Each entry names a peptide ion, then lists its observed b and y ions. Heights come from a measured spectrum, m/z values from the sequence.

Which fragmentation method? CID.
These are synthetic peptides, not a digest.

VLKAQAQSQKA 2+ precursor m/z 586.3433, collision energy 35
213.160,40 (b2+)
218.150,80 (y2+)
341.255,80 (b3+)
346.208,20 (y3+)
380.701,20 (y7++)
412.292,180 (b4+)
413.743,30 (b8++)
433.241,200 (y4+)
477.772,20 (b9++)
480.267,999 (y9++)
536.809,260 (y10++)
540.350,160 (b5+)
541.819,140 (b10++)
561.299,90 (y5+)
611.388,90 (b6+)
632.336,250 (y6+)
739.446,160 (b7+)
760.395,200 (y7+)
826.478,40 (b8+)
831.432,639 (y8+)
954.537,180 (b9+)
959.527,200 (y9+)

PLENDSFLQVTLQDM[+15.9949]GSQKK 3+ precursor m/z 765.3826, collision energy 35
340.187,50 (b3+)
347.681,50 (y6++)
405.195,10 (y7++)
454.230,20 (b4+)
490.298,20 (y4+)
525.766,10 (y9++)
547.320,30 (y5+)
569.257,80 (b5+)
576.290,40 (y10++)
625.824,30 (y11++)
656.289,20 (b6+)
689.853,40 (y12++)
694.355,100 (y6+)
746.395,120 (y13++)
803.357,50 (b7+)
809.382,50 (y7+)
819.930,90 (y14++)
863.446,250 (y15++)
916.441,50 (b8+)
920.959,110 (y16++)
937.441,80 (y8+)
977.981,410 (y17++)
1042.502,999 (y18++)
1044.500,80 (b9+)
1050.525,70 (y9+)
1074.518,30 (b19++)
1099.044,250 (y19++)
1143.568,40 (b10+)
1151.573,80 (y10+)
1244.616,30 (b11+)
1250.641,20 (y11+)
1378.699,20 (y12+)
1600.785,10 (b14+)

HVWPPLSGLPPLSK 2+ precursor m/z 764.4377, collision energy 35
237.135,90 (b2+)
423.214,250 (b3+)
444.282,10 (y4+)
504.808,10 (y10++)
541.334,190 (y5+)
542.801,30 (b10++)
553.334,130 (y11++)
646.374,90 (y12++)
711.440,30 (y7+)
730.404,20 (b6+)
798.472,30 (y8+)
817.436,10 (b7+)
987.541,190 (b9+)
1008.609,80 (y10+)
1084.594,10 (b10+)
1105.662,999 (y11+)
1291.741,649 (y12+)
1294.731,20 (b12+)
1390.809,20 (y13+)

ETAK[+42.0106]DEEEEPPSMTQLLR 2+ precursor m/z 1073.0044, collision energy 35
401.287,20 (y3+)
529.346,10 (y4+)
587.267,20 (b5+)
630.393,70 (y5+)
716.310,20 (b6+)
761.434,40 (y6+)
808.835,20 (b14++)
845.352,30 (b7+)
848.466,20 (y7+)
872.865,20 (b15++)
922.441,30 (y15++)
945.519,40 (y8+)
957.959,40 (y16++)
974.395,70 (b8+)
1008.483,10 (y17++)
1042.571,999 (y9+)
1103.438,250 (b9+)
1171.614,100 (y10+)
1200.490,30 (b10+)
1300.657,50 (y11+)
1429.699,20 (y12+)
1515.616,30 (b13+)
1558.742,20 (y13+)
1673.769,20 (y14+)
1970.890,20 (b17+)